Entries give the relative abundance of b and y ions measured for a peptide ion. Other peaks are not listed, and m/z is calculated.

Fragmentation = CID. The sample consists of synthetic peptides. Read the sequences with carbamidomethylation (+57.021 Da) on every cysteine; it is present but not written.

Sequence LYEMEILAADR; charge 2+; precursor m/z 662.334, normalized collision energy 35
- 273.16|1.8 "y5++"
- 277.15|26.1 "b2+"
- 290.15|13.9 "y2+"
- 361.18|39.4 "y3+"
- 406.20|19.8 "b3+"
- 432.22|100.0 "y4+"
- 524.26|5.6 "y9++"
- 537.24|10.9 "b4+"
- 545.30|65.6 "y5+"
- 605.79|9.2 "y10++"
- 658.39|2.2 "y6+"
- 666.28|0.1 "b5+"
- 779.36|45.6 "b6+"
- 787.43|27.5 "y7+"
- 892.45|61.4 "b7+"
- 918.47|50.1 "y8+"
- 963.49|43.9 "b8+"
- 1034.52|20.2 "b9+"
- 1047.51|65.4 "y9+"
- 1149.55|8.9 "b10+"
- 1210.58|1.8 "y10+"

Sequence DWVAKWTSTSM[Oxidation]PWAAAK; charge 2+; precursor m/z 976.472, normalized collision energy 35
- 289.19|3.9 "y3+"
- 302.11|20.3 "b2+"
- 360.22|7.0 "y4+"
- 401.18|33.7 "b3+"
- 439.22|0.7 "y8++"
- 472.22|28.8 "b4+"
- 533.26|0.4 "y10++"
- 538.26|1.2 "b9++"
- 546.30|3.0 "y5+"
- 600.31|7.9 "b5+"
- 643.36|59.0 "y6+"
- 655.30|2.0 "b11++"
- 676.82|2.5 "y12++"
- 740.87|31.5 "y13++"
- 776.38|35.3 "y14++"
- 786.39|50.4 "b6+"
- 790.39|18.8 "y7+"
- 796.86|3.5 "b13++"
- 825.92|9.5 "y15++"
- 832.38|6.1 "b14++"
- 867.90|5.2 "b15++"
- 877.42|28.0 "y8+"
- 887.44|61.5 "b7+"
- 903.42|9.5 "b16++"
- 918.96|82.5 "y16++"
- 978.47|1.3 "y9+"
- 1065.50|51.3 "y10+"
- 1075.52|9.9 "b9+"
- 1162.55|6.9 "b10+"
- 1166.55|85.9 "y11+"
- 1309.59|14.5 "b11+"
- 1352.63|100.0 "y12+"
- 1406.64|1.8 "b12+"
- 1480.73|13.4 "y13+"
- 1551.76|8.9 "y14+"
- 1592.72|3.4 "b13+"
- 1650.83|0.6 "y15+"
- 1663.76|5.3 "b14+"
- 1734.79|3.8 "b15+"
- 1805.83|2.9 "b16+"

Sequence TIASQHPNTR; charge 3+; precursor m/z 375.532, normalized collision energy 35
- 175.12|4.9 "y1+"
- 215.14|17.2 "b2+"
- 244.13|1.3 "y4++"
- 276.17|1.0 "y2+"
- 286.18|1.6 "b3+"
- 312.66|1.7 "y5++"
- 319.67|0.6 "b6++"
- 376.69|0.1 "y6++"
- 390.21|0.2 "y3+"
- 420.21|3.8 "y7++"
- 425.21|0.7 "b8++"
- 455.73|100.0 "y8++"
- 475.74|0.9 "b9++"
- 487.26|1.4 "y4+"
- 512.27|1.3 "y9++"
- 624.32|0.3 "y5+"
- 638.33|0.3 "b6+"
- 752.38|0.1 "y6+"
- 849.42|0.1 "b8+"

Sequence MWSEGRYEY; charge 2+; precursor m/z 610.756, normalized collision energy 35
- 182.08|2.6 "y1+"
- 311.12|1.2 "y2+"
- 315.65|0.1 "y4++"
- 318.13|42.6 "b2+"
- 344.16|0.3 "y5++"
- 374.17|0.2 "b6++"
- 405.16|4.8 "b3+"
- 408.68|0.1 "y6++"
- 452.20|0.7 "y7++"
- 455.70|0.3 "b7++"
- 474.19|2.1 "y3+"
- 520.22|37.0 "b8++"
- 534.20|4.1 "b4+"
- 545.24|12.0 "y8++"
- 591.22|0.3 "b5+"
- 630.29|1.7 "y4+"
- 687.31|17.5 "y5+"
- 747.32|5.2 "b6+"
- 816.35|13.0 "y6+"
- 903.38|100.0 "y7+"
- 910.39|5.7 "b7+"
- 1039.43|15.7 "b8+"
- 1089.46|7.2 "y8+"

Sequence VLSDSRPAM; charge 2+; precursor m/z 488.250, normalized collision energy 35
- 150.06|2.1 "y1+"
- 213.16|30.4 "b2+"
- 221.10|0.6 "y2+"
- 237.63|0.1 "y4++"
- 281.14|0.2 "y5++"
- 300.19|4.1 "b3+"
- 318.15|7.6 "y3+"
- 338.66|0.7 "y6++"
- 378.21|0.7 "b7++"
- 382.17|4.9 "y7++"
- 415.22|5.6 "b4+"
- 438.72|9.8 "y8++"
- 474.25|6.4 "y4+"
- 502.25|0.6 "b5+"
- 561.28|8.4 "y5+"
- 658.35|11.1 "b6+"
- 676.31|8.5 "y6+"
- 755.40|0.4 "b7+"
- 763.34|100.0 "y7+"
- 826.44|3.2 "b8+"
- 876.42|2.9 "y8+"

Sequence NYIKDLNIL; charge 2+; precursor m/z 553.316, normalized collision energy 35
- 245.19|5.8 "y2+"
- 260.15|0.1 "b4++"
- 278.11|21.3 "b2+"
- 358.22|0.2 "y6++"
- 359.23|3.5 "y3+"
- 374.21|1.0 "b6++"
- 391.20|21.9 "b3+"
- 431.23|15.3 "b7++"
- 472.31|1.5 "y4+"
- 487.77|100.0 "b8++"
- 496.29|4.0 "y8++"
- 519.29|1.0 "b4+"
- 587.34|1.4 "y5+"
- 634.32|1.5 "b5+"
- 715.43|25.0 "y6+"
- 747.40|8.8 "b6+"
- 828.52|50.1 "y7+"
- 861.45|53.2 "b7+"
- 974.53|12.7 "b8+"
- 991.58|0.2 "y8+"